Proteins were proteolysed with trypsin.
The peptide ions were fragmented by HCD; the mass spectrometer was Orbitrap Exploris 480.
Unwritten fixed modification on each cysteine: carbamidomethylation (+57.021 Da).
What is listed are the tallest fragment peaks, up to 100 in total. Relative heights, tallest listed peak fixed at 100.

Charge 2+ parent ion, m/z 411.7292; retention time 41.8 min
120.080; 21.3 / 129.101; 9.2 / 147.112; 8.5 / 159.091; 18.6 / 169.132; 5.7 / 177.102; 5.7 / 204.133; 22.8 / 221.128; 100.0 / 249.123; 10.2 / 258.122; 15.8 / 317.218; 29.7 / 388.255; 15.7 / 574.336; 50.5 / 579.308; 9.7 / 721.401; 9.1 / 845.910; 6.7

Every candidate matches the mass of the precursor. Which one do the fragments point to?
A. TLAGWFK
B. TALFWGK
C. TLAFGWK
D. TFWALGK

Answer: D (TFWALGK).

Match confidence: high
Identified fragments:
F immonium	120.080
y_1-H2O	129.101
y_1	147.112
W immonium	159.091
y_2	204.133
a_2	221.128
b_2	249.123
int WA	258.122
y_3	317.218
y_4	388.255
y_5	574.336
y_6	721.401